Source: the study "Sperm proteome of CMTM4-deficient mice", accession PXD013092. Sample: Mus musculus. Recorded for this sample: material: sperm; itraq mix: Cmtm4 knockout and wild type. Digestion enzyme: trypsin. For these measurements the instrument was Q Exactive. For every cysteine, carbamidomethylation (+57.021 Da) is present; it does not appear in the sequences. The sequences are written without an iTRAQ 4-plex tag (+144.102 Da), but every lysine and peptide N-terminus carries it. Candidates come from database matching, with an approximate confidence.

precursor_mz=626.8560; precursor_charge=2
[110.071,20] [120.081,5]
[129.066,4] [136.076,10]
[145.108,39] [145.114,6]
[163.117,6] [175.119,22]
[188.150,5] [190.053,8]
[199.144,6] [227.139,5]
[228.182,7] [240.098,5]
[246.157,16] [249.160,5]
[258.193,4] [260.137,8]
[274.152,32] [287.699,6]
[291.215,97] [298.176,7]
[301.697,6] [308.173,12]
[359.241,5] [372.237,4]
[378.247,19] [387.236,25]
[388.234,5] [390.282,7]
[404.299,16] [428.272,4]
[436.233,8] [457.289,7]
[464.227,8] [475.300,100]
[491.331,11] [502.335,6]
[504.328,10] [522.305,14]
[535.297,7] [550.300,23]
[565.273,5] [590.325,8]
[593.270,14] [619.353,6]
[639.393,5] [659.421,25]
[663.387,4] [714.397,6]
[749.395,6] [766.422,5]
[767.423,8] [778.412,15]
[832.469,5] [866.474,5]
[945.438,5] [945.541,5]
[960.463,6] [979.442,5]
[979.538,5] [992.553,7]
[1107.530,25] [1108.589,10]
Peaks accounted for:
m/z 291.215: y1 +K
m/z 378.247: y2 +S
m/z 475.300: y3 +P
m/z 590.325: y4 +D
m/z 866.474: y6 +YI
m/z 274.152: b1 +E
m/z 387.236: b2 +L
m/z 550.300: b3 +Y
m/z 663.387: b4 +I
m/z 778.412: b5 +D
m/z 457.289: y3-H2O
m/z 246.157: a1
m/z 359.241: a2
m/z 522.305: a3
m/z 136.076: immonium Y
m/z 145.108: cleaved tag
Putative peptide: ELYIDPSK (0.99)
Molecular formula: C52[13C]6H93N11[15N]2O17 | Calculated mass: 1251.6954 Da | Mass error: +1.6 ppm | Share of listed intensity explained: 52% | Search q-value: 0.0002 | Source protein: NEDD8 ultimate buster 1 (Nub1, P54729) | Species: Mus musculus